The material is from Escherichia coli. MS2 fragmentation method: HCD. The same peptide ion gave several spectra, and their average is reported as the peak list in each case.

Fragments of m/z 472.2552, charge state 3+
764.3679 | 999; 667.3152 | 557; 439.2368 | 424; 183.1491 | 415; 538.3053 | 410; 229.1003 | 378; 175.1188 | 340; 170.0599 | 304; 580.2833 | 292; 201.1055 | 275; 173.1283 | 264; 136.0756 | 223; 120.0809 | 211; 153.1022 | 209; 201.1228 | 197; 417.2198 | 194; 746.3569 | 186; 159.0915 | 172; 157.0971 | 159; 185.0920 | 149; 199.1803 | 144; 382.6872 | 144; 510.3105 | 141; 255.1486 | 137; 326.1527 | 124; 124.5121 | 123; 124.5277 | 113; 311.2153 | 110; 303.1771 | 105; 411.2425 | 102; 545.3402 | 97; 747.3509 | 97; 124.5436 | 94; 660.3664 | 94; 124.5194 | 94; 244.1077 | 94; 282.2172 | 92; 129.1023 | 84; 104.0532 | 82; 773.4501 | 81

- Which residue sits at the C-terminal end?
  Arginine (R).

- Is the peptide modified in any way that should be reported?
  Nope.

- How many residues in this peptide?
  13 residues.

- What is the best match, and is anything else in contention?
    PMPIVIPSYNGAR [very strong]

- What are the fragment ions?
  y7 764.3679; y6 667.3152; b4 439.2368; b5 538.3053; b2 229.1003; y1 175.1188; y5 580.2833; a2 201.1055; imm. Y 136.0756; y4 417.2198; y7-H2O 746.3569; internal PS-CO 157.0971; internal PS 185.0920; y7++ 382.6872; a5 510.3105; b3 326.1527; y3 303.1771; a4 411.2425; y7-H2O isotope 747.3509; imm. M 104.0532

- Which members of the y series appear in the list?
  y1, y3, y4, y5, y6 and y7.

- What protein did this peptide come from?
  Uncharacterized protein YbiB (ybiB, P30177), residues 80 to 92.

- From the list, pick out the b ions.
  b2, b3, b4 and b5.

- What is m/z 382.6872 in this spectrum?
  m/z: 382.6872 | Ion: y7++ | Description: the last 7 residues (PSYNGAR), charge 2+